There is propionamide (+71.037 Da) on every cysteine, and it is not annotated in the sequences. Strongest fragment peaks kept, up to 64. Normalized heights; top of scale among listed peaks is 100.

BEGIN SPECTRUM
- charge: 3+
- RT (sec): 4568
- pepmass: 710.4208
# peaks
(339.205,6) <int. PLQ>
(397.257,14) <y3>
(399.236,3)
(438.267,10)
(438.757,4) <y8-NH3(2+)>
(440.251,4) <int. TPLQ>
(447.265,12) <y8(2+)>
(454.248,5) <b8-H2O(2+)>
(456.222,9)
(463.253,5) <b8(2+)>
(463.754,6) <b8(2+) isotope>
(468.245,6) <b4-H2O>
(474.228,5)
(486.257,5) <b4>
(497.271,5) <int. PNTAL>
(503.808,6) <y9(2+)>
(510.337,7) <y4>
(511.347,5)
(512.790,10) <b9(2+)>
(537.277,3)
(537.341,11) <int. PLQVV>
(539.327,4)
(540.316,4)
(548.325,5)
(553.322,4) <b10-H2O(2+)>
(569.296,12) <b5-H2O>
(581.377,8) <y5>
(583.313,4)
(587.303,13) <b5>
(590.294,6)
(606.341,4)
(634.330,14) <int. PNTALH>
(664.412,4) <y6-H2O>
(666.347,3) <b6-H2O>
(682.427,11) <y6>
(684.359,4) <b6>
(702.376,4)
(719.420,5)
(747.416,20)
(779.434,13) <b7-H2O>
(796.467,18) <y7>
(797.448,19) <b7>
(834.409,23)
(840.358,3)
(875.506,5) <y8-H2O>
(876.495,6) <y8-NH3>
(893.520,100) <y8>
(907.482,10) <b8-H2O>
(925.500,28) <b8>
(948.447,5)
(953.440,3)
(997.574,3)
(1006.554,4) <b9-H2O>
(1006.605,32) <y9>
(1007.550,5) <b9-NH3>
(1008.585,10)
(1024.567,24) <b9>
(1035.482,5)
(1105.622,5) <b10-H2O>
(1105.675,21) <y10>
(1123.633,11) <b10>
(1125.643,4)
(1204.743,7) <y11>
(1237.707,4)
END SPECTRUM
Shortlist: {"EKDITPLQVVLPNTALHLK": "very strong"}
Calculated monoisotopic mass: 2128.2256 Da; Mass error: +7.0 ppm; Explained intensity: 76%; Bonds covered: 13 of 18; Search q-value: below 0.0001; Protein match: Major vault protein (MVP, Q14764); Location: 106-124; Protein's organism: Homo sapiens

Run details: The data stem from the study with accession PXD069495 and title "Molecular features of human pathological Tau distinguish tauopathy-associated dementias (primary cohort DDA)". organism=Homo sapiens. The sample: material: cerebral cortex; clinical group: Alzheimer disease; extract: sarkosyl-insoluble fraction. The enzyme used for digestion was trypsin. Mass spectrometer used: timsTOF Pro.